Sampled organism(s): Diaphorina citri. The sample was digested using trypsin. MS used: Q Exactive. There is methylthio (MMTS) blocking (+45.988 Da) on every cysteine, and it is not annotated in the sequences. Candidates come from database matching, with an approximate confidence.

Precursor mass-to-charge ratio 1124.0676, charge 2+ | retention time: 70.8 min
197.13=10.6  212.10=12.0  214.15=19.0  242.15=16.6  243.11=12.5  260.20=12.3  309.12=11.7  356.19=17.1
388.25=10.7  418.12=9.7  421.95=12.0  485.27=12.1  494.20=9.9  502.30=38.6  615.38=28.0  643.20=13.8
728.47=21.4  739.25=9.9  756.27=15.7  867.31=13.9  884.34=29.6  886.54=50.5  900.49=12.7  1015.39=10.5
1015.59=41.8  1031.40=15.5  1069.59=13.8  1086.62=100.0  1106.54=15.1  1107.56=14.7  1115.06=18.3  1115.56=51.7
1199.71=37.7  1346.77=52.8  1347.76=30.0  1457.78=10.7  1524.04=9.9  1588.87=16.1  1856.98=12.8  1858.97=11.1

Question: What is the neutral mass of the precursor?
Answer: Taking the proton mass 1.00728 off the m/z and then multiplying by 2 gives 2246.121 Da.

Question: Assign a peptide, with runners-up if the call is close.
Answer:
  QLCGPNNQFIAEGTLLNQLK (prob. 0.99)

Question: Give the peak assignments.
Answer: {"y2": 260.20, "y3": 388.25, "y4": 502.30, "y5": 615.38, "y6": 728.47, "y8": 886.54, "y9": 1015.59, "y10": 1086.62, "y11": 1199.71, "y12": 1346.77, "y14": 1588.87, "y16^2": 900.49, "y17": 1856.98, "b2": 242.15, "y4-NH3": 485.27, "y10-NH3": 1069.59, "y13-NH3": 1457.78, "b7-NH3": 756.27, "b8-NH3": 884.34, "b9-NH3": 1031.40, "a2": 214.15, "precursor-H2O^2": 1115.06, "precursor-NH3^2": 1115.56, "int(PN)": 212.10, "int(NQ)": 243.11, "int(LNQ)": 356.19, "int(CGPN)": 418.12}